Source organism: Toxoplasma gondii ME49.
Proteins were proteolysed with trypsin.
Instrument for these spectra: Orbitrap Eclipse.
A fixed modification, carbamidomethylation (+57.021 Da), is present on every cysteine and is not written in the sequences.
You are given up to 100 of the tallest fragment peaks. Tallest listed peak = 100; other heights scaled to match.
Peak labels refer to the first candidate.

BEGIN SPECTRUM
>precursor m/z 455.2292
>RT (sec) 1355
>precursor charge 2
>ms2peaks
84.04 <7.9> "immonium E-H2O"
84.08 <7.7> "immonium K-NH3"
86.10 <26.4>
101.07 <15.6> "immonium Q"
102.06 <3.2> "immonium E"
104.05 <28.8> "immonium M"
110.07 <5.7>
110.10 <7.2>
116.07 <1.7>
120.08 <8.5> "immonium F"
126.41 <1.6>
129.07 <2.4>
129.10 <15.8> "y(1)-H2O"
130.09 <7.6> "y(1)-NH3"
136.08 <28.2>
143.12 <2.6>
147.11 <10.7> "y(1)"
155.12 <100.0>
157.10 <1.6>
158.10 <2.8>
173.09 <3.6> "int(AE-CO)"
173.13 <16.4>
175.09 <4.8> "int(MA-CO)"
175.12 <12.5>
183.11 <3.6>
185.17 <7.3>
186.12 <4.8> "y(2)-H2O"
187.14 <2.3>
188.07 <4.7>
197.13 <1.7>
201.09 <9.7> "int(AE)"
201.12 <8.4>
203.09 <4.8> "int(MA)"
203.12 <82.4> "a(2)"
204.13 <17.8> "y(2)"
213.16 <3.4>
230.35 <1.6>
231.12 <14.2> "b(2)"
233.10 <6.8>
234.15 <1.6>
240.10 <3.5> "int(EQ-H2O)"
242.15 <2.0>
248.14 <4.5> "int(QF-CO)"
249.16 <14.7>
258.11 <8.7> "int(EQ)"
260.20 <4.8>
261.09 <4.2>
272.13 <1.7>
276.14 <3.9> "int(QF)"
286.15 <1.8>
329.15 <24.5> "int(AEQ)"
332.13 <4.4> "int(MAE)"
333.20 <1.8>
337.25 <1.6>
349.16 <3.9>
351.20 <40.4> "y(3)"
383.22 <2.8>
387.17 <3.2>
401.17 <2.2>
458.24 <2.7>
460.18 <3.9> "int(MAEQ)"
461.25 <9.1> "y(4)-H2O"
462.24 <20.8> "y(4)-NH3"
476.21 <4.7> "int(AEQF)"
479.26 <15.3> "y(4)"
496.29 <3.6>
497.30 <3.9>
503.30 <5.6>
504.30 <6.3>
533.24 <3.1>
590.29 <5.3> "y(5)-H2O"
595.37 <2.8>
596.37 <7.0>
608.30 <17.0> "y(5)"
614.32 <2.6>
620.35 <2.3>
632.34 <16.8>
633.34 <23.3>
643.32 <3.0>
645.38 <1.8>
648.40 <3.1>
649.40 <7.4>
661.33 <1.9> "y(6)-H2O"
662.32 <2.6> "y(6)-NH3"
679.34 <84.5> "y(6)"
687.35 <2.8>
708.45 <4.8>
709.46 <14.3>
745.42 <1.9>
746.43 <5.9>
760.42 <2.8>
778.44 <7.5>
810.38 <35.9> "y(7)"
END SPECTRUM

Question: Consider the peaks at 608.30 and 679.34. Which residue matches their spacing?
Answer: A difference of 71.04 is observed; it matches alanine (A), residue mass 71.04.

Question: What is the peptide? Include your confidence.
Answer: VMAEQFGK (confidence 99%)